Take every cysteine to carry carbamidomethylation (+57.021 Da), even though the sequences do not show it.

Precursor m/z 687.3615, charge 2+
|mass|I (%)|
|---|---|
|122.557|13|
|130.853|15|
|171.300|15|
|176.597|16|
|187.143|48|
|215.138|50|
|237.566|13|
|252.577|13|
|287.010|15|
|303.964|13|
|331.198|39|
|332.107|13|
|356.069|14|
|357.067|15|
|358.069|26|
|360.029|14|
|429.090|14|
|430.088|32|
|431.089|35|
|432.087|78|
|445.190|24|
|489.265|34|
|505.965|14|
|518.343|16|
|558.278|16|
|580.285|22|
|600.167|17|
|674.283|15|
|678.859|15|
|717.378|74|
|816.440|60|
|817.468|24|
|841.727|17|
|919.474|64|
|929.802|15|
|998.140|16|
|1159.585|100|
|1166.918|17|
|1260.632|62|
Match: ITDDLVK[Succinyl]NVEK (98%)
Elemental formula: C59H100N14O23
Calculated monoisotopic mass: 1372.7086 Da
Explained intensity: 47%
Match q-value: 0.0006
From protein: L-lactate dehydrogenase (cytochrome) (CYB2, P00175)
Species: Saccharomyces cerevisiae
Precursor neutral mass: 1372.708 Da
Ion assignments: a2 = 187.143; b2 = 215.138; int TDD = 332.107; b4 = 445.190; y4 = 489.265; b5 = 558.278; y9++ = 580.285; prec-NH3++ = 678.859; y5 = 717.378; y6 = 816.440; y9 = 1159.585; y10 = 1260.632

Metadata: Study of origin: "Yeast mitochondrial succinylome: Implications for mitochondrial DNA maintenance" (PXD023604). Species: Saccharomyces cerevisiae. Experimental condition: material: mitochondria (mitoplasts); genotype: wild type; extract: anti-succinyllysine enrichment. Digestion protease: trypsin. MS2 spectra: HCD, acquired on LTQ Orbitrap Elite.